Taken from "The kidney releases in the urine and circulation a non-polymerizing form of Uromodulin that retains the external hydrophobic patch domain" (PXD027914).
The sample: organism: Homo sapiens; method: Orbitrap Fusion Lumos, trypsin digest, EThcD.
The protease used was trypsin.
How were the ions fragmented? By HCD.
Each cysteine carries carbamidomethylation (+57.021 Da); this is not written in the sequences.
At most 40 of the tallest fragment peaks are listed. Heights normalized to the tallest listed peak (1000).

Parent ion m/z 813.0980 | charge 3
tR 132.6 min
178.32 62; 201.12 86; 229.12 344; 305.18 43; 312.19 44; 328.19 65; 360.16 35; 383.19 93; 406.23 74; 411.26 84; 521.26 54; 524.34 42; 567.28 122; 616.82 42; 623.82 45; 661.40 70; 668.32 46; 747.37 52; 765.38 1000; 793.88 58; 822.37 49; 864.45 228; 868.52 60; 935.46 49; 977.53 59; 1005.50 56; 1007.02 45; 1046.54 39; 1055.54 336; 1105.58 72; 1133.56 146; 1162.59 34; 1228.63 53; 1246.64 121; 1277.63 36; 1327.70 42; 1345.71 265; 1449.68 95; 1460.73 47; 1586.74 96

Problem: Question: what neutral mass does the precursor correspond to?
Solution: Subtract 1.00728 from the m/z and multiply the result by 3: 2436.272 Da.

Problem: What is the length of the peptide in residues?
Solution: Peptide length = 23 residues.

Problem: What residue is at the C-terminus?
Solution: Lysine, K.

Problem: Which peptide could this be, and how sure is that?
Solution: IDVPTLVIHGDGDQIVPFDTTGK
Match probability: 90%

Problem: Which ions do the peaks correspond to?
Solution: 305.18 -> y3 | 406.23 -> y4 | 521.26 -> y5 | 668.32 -> y6 | 765.38 -> y7 | 383.19 -> y7++ | 864.45 -> y8 | 977.53 -> y9 | 1105.58 -> y10 | 1277.63 -> y12 | 1449.68 -> y14 | 1586.74 -> y15 | 793.88 -> y15++ | 1007.02 -> y19++ | 1055.54 -> y20++ | 1162.59 -> y22++ | 229.12 -> b2 | 328.19 -> b3 | 1460.73 -> b14 | 747.37 -> y7-H2O | 1046.54 -> y20-H2O++ | 201.12 -> a2 | 312.19 -> PTL internal | 360.16 -> PFD internal | 411.26 -> VPTL internal | 524.34 -> PTLVI internal | 661.40 -> PTLVIH internal

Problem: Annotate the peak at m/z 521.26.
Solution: Ion: y5. m/z: 521.26. Corresponds to the last 5 residues (DTTGK), charge 1+.